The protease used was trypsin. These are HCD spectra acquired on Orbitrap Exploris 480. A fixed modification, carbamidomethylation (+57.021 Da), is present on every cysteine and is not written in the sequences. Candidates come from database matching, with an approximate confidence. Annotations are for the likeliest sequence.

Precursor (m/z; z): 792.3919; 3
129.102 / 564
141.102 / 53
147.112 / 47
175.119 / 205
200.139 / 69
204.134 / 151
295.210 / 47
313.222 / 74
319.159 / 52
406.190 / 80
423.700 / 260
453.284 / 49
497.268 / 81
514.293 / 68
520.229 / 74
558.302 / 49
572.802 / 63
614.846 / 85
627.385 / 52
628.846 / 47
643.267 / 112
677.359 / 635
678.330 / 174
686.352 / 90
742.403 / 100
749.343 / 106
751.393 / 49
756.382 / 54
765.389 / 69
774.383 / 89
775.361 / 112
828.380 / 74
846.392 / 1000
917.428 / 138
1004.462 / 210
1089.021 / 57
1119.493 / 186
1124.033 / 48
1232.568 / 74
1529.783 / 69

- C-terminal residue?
  K = lysine.

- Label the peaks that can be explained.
  147.112 (y1), 204.134 (y2), 319.159 (y3), 406.190 (y4), 520.229 (y5), 749.343 (y8), 846.392 (y9), 423.700 (y9(2+)), 917.428 (y10), 1004.462 (y11), 1119.493 (y12), 1232.568 (y13), 1124.033 (y24(2+)), 200.139 (b2), 313.222 (b3), 627.385 (b7), 742.403 (b8), 628.846 (b13(2+)), 686.352 (b14(2+)), 1529.783 (b16), 765.389 (b16(2+)), 129.102 (y1-H2O), 828.380 (y9-H2O), 295.210 (b3-H2O), 453.284 (b5-H2O), 677.359 (b14-H2O(2+)), 756.382 (b16-H2O(2+))

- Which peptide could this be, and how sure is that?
  1) KALGTGVDKSGEIDSAPAGTNSDGK, 0.99

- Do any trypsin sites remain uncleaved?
  2 found, after K1 and K9.